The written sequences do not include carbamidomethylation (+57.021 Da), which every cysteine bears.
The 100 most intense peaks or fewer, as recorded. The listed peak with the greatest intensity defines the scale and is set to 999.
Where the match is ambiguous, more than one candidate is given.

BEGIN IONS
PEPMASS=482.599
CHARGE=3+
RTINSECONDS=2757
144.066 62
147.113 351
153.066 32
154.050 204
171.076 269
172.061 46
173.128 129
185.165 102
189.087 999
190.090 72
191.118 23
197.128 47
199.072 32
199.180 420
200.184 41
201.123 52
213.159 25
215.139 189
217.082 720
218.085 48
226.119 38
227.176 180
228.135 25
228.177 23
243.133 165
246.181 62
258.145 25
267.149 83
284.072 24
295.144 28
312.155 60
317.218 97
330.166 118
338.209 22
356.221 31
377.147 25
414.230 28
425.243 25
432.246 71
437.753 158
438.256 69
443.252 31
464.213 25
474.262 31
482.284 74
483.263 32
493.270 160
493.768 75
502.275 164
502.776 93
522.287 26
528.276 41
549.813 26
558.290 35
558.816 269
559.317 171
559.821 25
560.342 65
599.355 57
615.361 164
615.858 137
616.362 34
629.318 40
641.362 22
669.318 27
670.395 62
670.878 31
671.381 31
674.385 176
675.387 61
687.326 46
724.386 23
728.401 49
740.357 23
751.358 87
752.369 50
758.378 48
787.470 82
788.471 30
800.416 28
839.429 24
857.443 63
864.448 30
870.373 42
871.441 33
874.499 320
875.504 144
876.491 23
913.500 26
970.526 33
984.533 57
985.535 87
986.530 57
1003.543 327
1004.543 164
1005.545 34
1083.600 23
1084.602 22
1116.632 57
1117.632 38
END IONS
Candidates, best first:
* SELLESLNKDAVK: 0.99
Calculated monoisotopic mass: 1444.7773 Da | Bond coverage: 11 of 12 | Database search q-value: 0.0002 | Organism: Mus musculus | Observed mass: 1444.775 Da | Order not shown by the fragments: S1-E2
Fragment annotation: y1 (147.11), y2 (246.18), y3 (317.22), y4 (432.25), y5 (560.34), y6 (674.39), y7 (787.47), y8 (874.50), y8²⁺ (437.75), y9 (1003.54), y9²⁺ (502.28), y10 (1116.63), y10²⁺ (558.82), y11²⁺ (615.36), b2 (217.08), b3 (330.17), b4 (443.25), y4-H2O (414.23), y9-H2O (985.54), y9-H2O²⁺ (493.27), y10-H2O²⁺ (549.81), y12-H2O²⁺ (670.88), b2-H2O (199.07), b3-H2O (312.16), b4-H2O (425.24), a2 (189.09), SL-CO internal (173.13), LL-CO internal (199.18), SL internal (201.12), EL-CO internal (215.14), LL internal (227.18), LN internal (228.14), EL internal (243.13), ELL-H2O internal (338.21), ELL internal (356.22), a2+i (190.09), LL-CO internal+i (200.18), b2+i (218.09), LL internal+i (228.18), y8²⁺+i (438.26), y9-H2O²⁺+i (493.77), y9²⁺+i (502.78), y10²⁺+i (559.32), y10²⁺+2i (559.82), y11²⁺+i (615.86), y11²⁺+2i (616.36), y12-H2O²⁺+i (671.38), y6+i (675.39), y7+i (788.47), y8+i (875.50), y9-H2O+i (986.53), y9+i (1004.54), y9+2i (1005.55), y10+i (1117.63)

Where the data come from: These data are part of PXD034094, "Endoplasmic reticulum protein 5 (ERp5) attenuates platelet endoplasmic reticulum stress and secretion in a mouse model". The specimen is from Mus musculus. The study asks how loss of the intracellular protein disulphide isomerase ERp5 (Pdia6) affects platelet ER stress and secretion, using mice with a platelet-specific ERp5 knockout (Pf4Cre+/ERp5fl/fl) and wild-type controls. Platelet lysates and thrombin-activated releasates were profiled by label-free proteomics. The sample: genotype: wild type; material: platelet releasate; treatment: thrombin 0.5 U/ml; time: 5 min; sex: male. Protein cleavage by trypsin. Note that the data were acquired on Q Exactive HF with HCD fragmentation.